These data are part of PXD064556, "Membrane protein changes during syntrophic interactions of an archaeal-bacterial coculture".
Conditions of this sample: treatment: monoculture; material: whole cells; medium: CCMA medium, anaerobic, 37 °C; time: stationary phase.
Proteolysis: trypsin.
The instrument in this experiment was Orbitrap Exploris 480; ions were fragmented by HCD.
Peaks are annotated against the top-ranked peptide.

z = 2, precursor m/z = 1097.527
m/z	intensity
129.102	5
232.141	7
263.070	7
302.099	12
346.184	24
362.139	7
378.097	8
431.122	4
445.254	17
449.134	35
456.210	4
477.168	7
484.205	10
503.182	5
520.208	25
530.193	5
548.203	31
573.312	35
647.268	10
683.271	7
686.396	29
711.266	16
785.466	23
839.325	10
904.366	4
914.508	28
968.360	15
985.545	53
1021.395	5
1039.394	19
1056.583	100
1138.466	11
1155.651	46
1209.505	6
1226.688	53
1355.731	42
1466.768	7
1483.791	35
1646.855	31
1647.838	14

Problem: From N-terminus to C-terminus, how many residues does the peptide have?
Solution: Number of residues: 20.

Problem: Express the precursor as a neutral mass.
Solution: The m/z less the proton mass (1.00728), all multiplied by 2, is 2193.039 Da.

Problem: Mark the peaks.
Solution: [(232.14, "y(2)+"), (346.18, "y(3)+"), (445.25, "y(4)+"), (573.31, "y(5)+"), (686.40, "y(6)+"), (785.47, "y(7)+"), (914.51, "y(8)+"), (985.55, "y(9)+"), (1056.58, "y(10)+"), (1155.65, "y(11)+"), (1226.69, "y(12)+"), (1355.73, "y(13)+"), (1483.79, "y(14)+"), (1646.86, "y(15)+"), (302.10, "b(3)+"), (449.13, "b(4)+"), (548.20, "b(5)+"), (711.27, "b(6)+"), (839.33, "b(7)+"), (968.36, "b(8)+"), (1138.47, "b(10)+"), (1209.51, "b(11)+"), (1466.77, "y(14)-NH3+"), (431.12, "b(4)-H2O+"), (484.21, "b(5)-CH4SO+"), (530.19, "b(5)-H2O+"), (647.27, "b(6)-CH4SO+"), (904.37, "b(8)-CH4SO+"), (1021.40, "b(9)-H2O+"), (520.21, "a(5)+"), (683.27, "a(6)+"), (263.07, "int DM[Oxidation]"), (362.14, "int DM[Oxidation]V"), (378.10, "int DDM[Oxidation]"), (477.17, "int DDM[Oxidation]V")]

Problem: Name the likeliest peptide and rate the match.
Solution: ADDM[Oxidation]VYQEAVAAEVIQVNGR, secure, 99%

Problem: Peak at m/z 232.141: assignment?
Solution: mz=232.141; ion=y(2)+; description=the last 2 residues (GR), charge 1+

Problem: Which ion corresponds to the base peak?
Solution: The signal at m/z 1056.583 corresponds to y(10)+, namely the last 10 residues (AAEVIQVNGR), charge 1+.

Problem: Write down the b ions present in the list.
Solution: b3, b4, b5, b6, b7, b8, b10 and b11.